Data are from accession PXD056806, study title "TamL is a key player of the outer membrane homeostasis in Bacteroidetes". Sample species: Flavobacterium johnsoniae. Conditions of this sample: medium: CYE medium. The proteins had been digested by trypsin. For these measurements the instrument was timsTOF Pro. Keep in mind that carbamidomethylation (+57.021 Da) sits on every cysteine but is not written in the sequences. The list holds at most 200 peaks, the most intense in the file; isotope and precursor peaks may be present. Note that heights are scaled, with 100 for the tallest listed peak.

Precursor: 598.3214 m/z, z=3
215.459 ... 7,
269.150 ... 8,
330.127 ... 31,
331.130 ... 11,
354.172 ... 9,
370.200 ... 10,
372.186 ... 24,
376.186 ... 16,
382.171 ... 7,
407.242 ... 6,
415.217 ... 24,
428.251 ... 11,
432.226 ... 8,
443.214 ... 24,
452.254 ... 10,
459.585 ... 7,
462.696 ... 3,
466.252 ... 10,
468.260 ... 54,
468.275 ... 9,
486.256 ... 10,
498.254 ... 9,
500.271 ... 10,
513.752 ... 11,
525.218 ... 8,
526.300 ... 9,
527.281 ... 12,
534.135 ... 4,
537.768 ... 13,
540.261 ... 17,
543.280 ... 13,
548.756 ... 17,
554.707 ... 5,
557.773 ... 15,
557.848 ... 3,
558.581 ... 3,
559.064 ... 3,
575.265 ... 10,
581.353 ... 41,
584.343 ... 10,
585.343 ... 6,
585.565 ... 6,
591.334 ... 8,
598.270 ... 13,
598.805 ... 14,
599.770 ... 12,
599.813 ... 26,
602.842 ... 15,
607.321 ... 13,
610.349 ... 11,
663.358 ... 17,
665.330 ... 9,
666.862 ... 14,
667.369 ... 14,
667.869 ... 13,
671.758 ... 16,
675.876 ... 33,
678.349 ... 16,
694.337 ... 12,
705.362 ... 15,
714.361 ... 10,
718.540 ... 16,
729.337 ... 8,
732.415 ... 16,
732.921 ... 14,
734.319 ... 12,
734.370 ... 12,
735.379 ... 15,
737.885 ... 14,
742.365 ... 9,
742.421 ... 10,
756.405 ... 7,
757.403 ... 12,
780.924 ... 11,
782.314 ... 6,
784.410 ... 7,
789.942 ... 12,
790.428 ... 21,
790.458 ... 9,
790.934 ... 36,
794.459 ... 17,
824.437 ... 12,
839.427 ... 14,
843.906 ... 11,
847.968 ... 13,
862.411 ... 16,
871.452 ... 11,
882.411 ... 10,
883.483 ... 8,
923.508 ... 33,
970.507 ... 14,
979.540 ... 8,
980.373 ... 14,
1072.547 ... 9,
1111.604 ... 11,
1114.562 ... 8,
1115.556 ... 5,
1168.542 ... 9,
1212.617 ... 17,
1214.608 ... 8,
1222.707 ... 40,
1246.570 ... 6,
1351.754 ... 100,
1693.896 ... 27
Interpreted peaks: {"468.28": "y4", "581.35": "y5", "794.46": "y7", "923.51": "y8", "526.30": "y9++", "675.88": "y12++", "732.42": "y13++", "789.94": "y14++", "1693.90": "y15", "330.13": "b3", "443.21": "b4", "742.37": "b7", "1212.62": "b11", "663.36": "b12++", "602.84": "y11-NH3++", "666.86": "y12-H2O++", "780.92": "y14-H2O++", "548.76": "b10-NH3++", "415.22": "a4", "372.19": "int KEN", "407.24": "int IVGH", "428.25": "int EGLK", "331.13": "b3 isotope", "667.37": "y12-H2O++ isotope", "667.87": "y12-H2O++ 2nd isotope", "732.92": "y13++ isotope"}
Possible sequences:
#1 VDDLEGLKENVIVGHR | almost certain, 99%
Mods: none
Chemical formula: C77H129N23O26
Precursor error: -3.1 ppm
Matched intensity: 32%
Cleavages seen: 9 of 15
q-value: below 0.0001
Measured neutral mass: 1791.942 Da
Order taken from the database: E5-L7, N10-V11, V13-R16